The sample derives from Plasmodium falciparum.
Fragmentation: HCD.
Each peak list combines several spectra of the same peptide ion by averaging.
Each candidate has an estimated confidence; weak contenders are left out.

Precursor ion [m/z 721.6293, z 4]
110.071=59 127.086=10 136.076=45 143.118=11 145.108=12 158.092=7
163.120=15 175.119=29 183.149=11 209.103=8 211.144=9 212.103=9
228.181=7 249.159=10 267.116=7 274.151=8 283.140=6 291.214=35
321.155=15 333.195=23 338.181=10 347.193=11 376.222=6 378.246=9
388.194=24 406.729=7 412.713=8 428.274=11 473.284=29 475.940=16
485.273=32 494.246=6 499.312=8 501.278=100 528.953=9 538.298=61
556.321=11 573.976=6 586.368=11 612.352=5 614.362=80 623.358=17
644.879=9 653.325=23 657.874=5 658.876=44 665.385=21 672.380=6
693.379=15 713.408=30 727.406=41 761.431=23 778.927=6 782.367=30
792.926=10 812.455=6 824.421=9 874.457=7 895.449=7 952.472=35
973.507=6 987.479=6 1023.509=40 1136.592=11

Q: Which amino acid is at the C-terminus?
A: Arginine [R].

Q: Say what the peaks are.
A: 501.278 = b4; 614.362 = b5; 538.298 = y4; 110.071 = immonium H; 136.076 = immonium Y; 658.876 = b10++; 727.406 = b11++; 1023.509 = y9; 952.472 = y8; 485.273 = b11+++; 782.367 = y6; 175.119 = y1; 473.284 = a4; 388.194 = b3; 653.325 = y5; 761.431 = b6; 623.358 = b9++; 321.155 = y2-NH3; 693.379 = PDK[iTRAQ4plex]AH internal; 145.108 = intact tag; 586.368 = a5; 556.321 = PDK[iTRAQ4plex]A internal; 1136.592 = y10; 338.181 = y2; 792.926 = b12++; 528.953 = b12+++; 824.421 = PDK[iTRAQ4plex]AHM internal; 209.103 = AH internal; 274.151 = b1; 158.092 = y1-NH3; 874.457 = b13++; 895.449 = y7; 973.507 = b8

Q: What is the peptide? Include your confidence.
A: [iTRAQ4plex]-EGGLIFPDK[iTRAQ4plex]AHMYIAGIEDSLYR [0.99]